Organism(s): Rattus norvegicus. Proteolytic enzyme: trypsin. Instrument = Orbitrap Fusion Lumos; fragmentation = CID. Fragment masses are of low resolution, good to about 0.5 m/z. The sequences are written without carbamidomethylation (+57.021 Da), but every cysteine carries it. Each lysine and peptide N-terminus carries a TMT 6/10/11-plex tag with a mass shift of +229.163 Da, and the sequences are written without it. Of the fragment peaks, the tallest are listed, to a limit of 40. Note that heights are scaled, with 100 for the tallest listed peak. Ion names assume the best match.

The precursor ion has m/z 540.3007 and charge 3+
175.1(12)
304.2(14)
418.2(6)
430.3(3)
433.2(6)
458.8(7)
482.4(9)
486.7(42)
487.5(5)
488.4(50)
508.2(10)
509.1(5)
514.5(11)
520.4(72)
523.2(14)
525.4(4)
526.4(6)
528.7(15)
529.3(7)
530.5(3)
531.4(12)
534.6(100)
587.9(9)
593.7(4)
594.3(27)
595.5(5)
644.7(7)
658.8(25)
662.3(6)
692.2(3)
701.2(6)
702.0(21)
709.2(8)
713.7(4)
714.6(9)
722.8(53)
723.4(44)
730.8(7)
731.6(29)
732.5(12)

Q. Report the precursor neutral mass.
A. Result 1617.880 Da; calc: (m/z − 1.00728) × 3.

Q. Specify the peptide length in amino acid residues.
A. Residues: 9.

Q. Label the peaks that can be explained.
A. y1 +R 175.1, b2 +AE 430.3, b4++ +KE 458.8, b5++ +E 523.2, b6++ +E 587.9, b8++ +NR 722.8, b8+++ 482.4, b5-H2O++ 514.5, precursor-H2O+++ 534.6

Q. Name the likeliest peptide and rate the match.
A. AEKEEENRR, firm

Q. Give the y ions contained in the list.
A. y1.